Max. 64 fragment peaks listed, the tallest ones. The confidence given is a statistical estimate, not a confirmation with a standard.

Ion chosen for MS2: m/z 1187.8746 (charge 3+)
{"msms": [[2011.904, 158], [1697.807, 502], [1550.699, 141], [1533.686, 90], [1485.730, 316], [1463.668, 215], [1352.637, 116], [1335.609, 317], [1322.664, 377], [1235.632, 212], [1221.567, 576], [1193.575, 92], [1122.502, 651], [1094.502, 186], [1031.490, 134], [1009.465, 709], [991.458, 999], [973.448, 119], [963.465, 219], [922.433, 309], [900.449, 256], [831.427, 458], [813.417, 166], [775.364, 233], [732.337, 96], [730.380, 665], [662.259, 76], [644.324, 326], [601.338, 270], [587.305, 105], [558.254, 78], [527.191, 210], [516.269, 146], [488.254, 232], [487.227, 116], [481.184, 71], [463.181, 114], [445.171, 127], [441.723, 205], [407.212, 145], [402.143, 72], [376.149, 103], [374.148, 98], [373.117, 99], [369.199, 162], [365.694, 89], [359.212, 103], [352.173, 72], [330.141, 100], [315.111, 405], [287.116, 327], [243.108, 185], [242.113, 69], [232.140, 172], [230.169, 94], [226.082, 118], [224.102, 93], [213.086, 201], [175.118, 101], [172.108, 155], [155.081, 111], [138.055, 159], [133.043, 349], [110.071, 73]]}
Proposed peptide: [+229.1629]-EELETC[+57.0215]MVNQSPGC[+57.0215]PDYSILSFMGAFHGR
Probability: 99%
Competing matches: -
Mods: a TMT 6/10/11-plex tag on the N-terminus, carbamidomethylation on C6 and carbamidomethylation on C14; Monoisotopic mass: 3560.6036 Da; Precursor mass error: -0.4 ppm; Explained intensity: 83%; Protein match: 4-aminobutyrate aminotransferase, mitochondrial (Abat, P61922); Organism: Mus musculus; Residues the ladder does not order: P12-C14, P15-D16
Identified fragments: 110.071 [immonium H], 133.043 [immonium C(cam)], 155.081 [internal PG], 175.118 [y1], 213.086 [internal PD], 224.102 [internal SPG-18], 230.169 [whole tag], 232.140 [y2], 242.113 [internal SPG], 243.108 [internal NQ], 315.111 [internal PGC[+57.0215]], 330.141 [internal NQS], 352.173 [y3-17], 359.212 [b1], 369.199 [y3], 373.117 [internal C[+57.0215]PD], 376.149 [internal PDY], 402.143 [internal SPGC[+57.0215]], 463.181 [internal PDYS], 488.254 [b2], 516.269 [y4], 527.191 [internal PGC[+57.0215]PD], 587.305 [y5], 601.338 [b3], 644.324 [y6], 730.380 [b4], 775.364 [y7], 813.417 [b5-18], 831.427 [b5], 922.433 [y8], 963.465 [a6], 973.448 [b6-18], 991.458 [b6], 1009.465 [y9], 1094.502 [a7], 1122.502 [b7], 1193.575 [a8], 1221.567 [b8], 1235.632 [y11], 1322.664 [y12], 1335.609 [b9], 1463.668 [b10], 1485.730 [y13], 1533.686 [b11-17], 1550.699 [b11], 1697.807 [y15], 2011.904 [y18]

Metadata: Biological source: Mus musculus. The sample: strain: C57BL/6N; sex: male and female mixed in TMT set. Digestion: trypsin. How were the spectra acquired? On Orbitrap Exploris 240, using HCD.